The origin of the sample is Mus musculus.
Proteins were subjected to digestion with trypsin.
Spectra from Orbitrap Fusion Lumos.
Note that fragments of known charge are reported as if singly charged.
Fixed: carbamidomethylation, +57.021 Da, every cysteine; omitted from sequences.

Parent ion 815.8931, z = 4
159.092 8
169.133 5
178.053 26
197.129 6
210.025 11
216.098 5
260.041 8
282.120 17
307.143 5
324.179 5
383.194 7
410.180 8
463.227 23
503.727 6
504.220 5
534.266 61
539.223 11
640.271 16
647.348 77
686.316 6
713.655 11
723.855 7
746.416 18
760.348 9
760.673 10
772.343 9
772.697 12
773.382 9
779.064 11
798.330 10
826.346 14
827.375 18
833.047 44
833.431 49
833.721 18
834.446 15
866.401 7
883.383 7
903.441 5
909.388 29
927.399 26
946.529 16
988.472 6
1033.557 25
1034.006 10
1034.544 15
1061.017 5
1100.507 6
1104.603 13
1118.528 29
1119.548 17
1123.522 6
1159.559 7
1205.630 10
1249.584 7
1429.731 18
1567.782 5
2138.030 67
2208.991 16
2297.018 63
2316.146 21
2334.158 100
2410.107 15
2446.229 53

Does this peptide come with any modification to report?
No, none.

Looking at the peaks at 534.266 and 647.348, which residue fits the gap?
The difference is 113.082, which corresponds to leucine or isoleucine (L/I), residue mass 113.084.

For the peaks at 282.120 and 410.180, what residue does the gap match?
The residue mass of glutamine (Q) is 128.059, which matches the gap of 128.060.

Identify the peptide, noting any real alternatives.
SGHQETWTPVADFTHHSHTASLSVLASNSR (very strong)

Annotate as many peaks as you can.
immonium W	159.092
internal PV-CO	169.133
internal PV	197.129
b3	282.120
y6++	324.179
internal PVAD	383.194
b4	410.180
y4	463.227
b9-H2O++	503.727
b9-NH3++	504.220
y5	534.266
b5	539.223
b6	640.271
y6	647.348
y7	746.416
b21+++	772.343
b7	826.346
y8	833.431
b8-H2O	909.388
b8	927.399
y9	946.529
y10	1033.557
y19++	1034.006
y20-NH3++	1061.017
y11	1104.603
b10	1123.522
y12	1205.630
b23-NH3++	1249.584
y14	1429.731
y20	2138.030
b21-H2O	2297.018
y22-H2O	2316.146
y22	2334.158
b22-H2O	2410.107

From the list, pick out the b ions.
b3, b4, b5, b6, b7, b8, b10 and b21.

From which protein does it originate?
p21-activated protein kinase-interacting protein 1 (Pak1ip1, Q9DCE5), residues 24 to 53.